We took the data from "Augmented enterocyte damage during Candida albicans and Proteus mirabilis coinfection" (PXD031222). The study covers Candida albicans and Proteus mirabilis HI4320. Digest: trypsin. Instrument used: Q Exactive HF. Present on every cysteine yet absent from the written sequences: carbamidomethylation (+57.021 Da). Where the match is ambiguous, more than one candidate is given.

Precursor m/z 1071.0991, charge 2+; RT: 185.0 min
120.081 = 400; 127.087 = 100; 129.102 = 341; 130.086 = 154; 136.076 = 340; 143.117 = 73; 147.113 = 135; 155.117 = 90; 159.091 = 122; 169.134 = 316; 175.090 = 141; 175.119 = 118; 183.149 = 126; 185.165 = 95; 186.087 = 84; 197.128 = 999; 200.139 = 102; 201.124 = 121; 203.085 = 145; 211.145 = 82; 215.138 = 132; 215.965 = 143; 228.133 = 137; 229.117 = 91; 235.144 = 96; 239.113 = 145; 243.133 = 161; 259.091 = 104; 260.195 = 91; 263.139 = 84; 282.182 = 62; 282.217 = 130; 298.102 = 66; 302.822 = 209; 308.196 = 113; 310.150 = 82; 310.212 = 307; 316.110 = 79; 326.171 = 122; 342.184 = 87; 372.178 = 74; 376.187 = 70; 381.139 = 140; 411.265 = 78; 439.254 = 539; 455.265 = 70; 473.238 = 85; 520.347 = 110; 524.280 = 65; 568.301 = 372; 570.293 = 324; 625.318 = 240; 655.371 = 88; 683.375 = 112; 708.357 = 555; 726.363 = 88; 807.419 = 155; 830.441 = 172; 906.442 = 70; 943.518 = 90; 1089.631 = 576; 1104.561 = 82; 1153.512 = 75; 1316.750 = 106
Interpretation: (+26)-LGIEEGTVLNPPIFDLFLK
Reliability: high, 90%
Calculated monoisotopic mass: 2140.1820 Da
Matched intensity: 69%
Backbone bonds with an ion: 11 of 18
Protein match: Phosphoribosylaminoimidazole-succinocarboxamide synthase (purC, B4EY76)
Organism: Proteus mirabilis
Precursor neutral mass: 2140.184 Da
Peak annotations:
120.081 = 400 <immonium F>; 127.087 = 100 <n/a>; 129.102 = 341 <y1-18>; 130.086 = 154 <y1-17>; 136.076 = 340 <n/a>; 143.117 = 73 <n/a>; 147.113 = 135 <y1>; 155.117 = 90 <n/a>; 159.091 = 122 <n/a>; 169.134 = 316 <a2>; 175.090 = 141 <n/a>; 175.119 = 118 <n/a>; 183.149 = 126 <int PI-28>; 185.165 = 95 <n/a>; 186.087 = 84 <n/a>; 197.128 = 999 <b2>; 200.139 = 102 <int LN-28>; 201.124 = 121 <int TV>; 203.085 = 145 <n/a>; 211.145 = 82 <int PI>; 215.138 = 132 <int IE-28>; 215.965 = 143 <n/a>; 228.133 = 137 <int LN>; 229.117 = 91 <int DL>; 235.144 = 96 <n/a>; 239.113 = 145 <n/a>; 243.133 = 161 <int IE>; 259.091 = 104 <int EE>; 260.195 = 91 <y2>; 263.139 = 84 <n/a>; 282.182 = 62 <n/a>; 282.217 = 130 <a3>; 298.102 = 66 <n/a>; 302.822 = 209 <n/a>; 308.196 = 113 <int PPI>; 310.150 = 82 <n/a>; 310.212 = 307 <b3>; 316.110 = 79 <n/a>; 326.171 = 122 <n/a>; 342.184 = 87 <n/a>; 372.178 = 74 <int IEE>; 376.187 = 70 <int IFD>; 381.139 = 140 <n/a>; 411.265 = 78 <n/a>; 439.254 = 539 <b4>; 455.265 = 70 <int PPIF>; 473.238 = 85 <int PIFD>; 520.347 = 110 <y4>; 524.280 = 65 <n/a>; 568.301 = 372 <b5>; 570.293 = 324 <int PPIFD>; 625.318 = 240 <b6>; 655.371 = 88 <n/a>; 683.375 = 112 <int PPIFDL>; 708.357 = 555 <b7-18>; 726.363 = 88 <b7>; 807.419 = 155 <b8-18>; 830.441 = 172 <n/a>; 906.442 = 70 <n/a>; 943.518 = 90 <n/a>; 1089.631 = 576 <y9>; 1104.561 = 82 <n/a>; 1153.512 = 75 <n/a>; 1316.750 = 106 <y11>